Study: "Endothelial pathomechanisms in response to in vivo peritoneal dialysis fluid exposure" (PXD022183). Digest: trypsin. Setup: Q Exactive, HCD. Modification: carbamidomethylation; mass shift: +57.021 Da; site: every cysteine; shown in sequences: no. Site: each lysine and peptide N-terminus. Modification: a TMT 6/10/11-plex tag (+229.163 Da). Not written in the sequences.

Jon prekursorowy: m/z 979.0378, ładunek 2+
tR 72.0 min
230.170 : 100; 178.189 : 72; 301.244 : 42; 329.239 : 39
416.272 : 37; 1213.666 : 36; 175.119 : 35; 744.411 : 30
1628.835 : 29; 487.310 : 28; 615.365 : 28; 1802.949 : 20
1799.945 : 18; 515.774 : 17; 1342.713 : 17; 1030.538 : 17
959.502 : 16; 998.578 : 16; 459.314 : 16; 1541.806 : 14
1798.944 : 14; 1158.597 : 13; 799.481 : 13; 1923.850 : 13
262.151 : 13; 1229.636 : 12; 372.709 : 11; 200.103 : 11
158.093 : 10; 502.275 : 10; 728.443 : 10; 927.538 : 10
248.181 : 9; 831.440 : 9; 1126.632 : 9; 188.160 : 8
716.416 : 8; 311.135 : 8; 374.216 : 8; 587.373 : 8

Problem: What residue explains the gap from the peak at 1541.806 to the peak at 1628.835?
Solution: The gap equals 87.029 and corresponds to serine (S), which has a residue mass of 87.032.

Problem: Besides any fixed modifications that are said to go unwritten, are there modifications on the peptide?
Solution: Nope.

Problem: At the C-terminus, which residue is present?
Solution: Arginine (R).

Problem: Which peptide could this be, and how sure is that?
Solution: VSAQESQAQAILQQAR
Estimated confidence: 0.99

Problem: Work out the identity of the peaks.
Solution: y1-NH3 at 158.093, y1 at 175.119, int. AQ at 200.103, intact tag at 230.170, a1 at 301.244, b1 at 329.239, y3 at 374.216, b2 at 416.272, a3 at 459.314, b3 at 487.310, y4 at 502.275, a4 at 587.373, b4 at 615.365, a5 at 716.416, y6 at 728.443, b5 at 744.411, y7 at 799.481, b6 at 831.440, y8 at 927.538, b7 at 959.502, y9 at 998.578, b8 at 1030.538, y10 at 1126.632, b9 at 1158.597, y11 at 1213.666, b10 at 1229.636, b11 at 1342.713, y14 at 1541.806, y15 at 1628.835

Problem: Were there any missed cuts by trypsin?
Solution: None were missed.

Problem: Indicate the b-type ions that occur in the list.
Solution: b1, b2, b3, b4, b5, b6, b7, b8, b9, b10 and b11.

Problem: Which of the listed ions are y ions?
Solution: y1, y3, y4, y6, y7, y8, y9, y10, y11, y14 and y15.